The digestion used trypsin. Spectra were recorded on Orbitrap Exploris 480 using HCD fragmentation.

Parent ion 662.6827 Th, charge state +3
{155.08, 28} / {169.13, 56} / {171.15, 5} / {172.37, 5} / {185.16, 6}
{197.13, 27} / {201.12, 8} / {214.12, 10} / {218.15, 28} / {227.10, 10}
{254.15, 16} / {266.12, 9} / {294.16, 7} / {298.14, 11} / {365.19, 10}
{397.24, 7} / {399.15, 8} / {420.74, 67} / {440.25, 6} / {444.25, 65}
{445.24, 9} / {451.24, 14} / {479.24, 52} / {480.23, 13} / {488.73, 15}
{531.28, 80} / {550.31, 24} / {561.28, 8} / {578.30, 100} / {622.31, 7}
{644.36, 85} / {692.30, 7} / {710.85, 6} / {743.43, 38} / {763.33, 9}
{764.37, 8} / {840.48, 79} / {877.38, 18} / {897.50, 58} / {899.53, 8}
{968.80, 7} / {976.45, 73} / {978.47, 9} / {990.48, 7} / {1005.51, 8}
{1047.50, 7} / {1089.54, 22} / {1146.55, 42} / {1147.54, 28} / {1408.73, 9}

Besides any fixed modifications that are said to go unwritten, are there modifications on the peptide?
No, none.

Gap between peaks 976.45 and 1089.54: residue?
A difference of 113.09 is observed; it matches leucine or isoleucine (L/I), residue mass 113.08.

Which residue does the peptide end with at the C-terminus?
Lysine, K.

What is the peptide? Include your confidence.
VNAGHVPDADLGPVISPEAK 0.99

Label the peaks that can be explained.
155.08 (internal GP), 169.13 (internal VP-CO), 197.13 (internal VP), 201.12 (y2-NH3+), 214.12 (b2+), 218.15 (y2+), 227.10 (internal PE), 254.15 (internal GPV), 266.12 (internal AGH), 294.16 (internal GHV), 298.14 (internal PEA), 365.19 (internal AGHV), 397.24 (internal PVIS), 399.15 (internal PDAD), 420.74 (y8++), 440.25 (y9-H2O++), 444.25 (y4+), 451.24 (a5+), 479.24 (b5+), 488.73 (b10++), 531.28 (y5+), 550.31 (a6+), 561.28 (b6-NH3+), 578.30 (b6+), 644.36 (y6+), 743.43 (y7+), 840.48 (y8+), 897.50 (y9+), 976.45 (b10+), 1089.54 (b11+), 1146.55 (b12+), 1408.73 (y14+)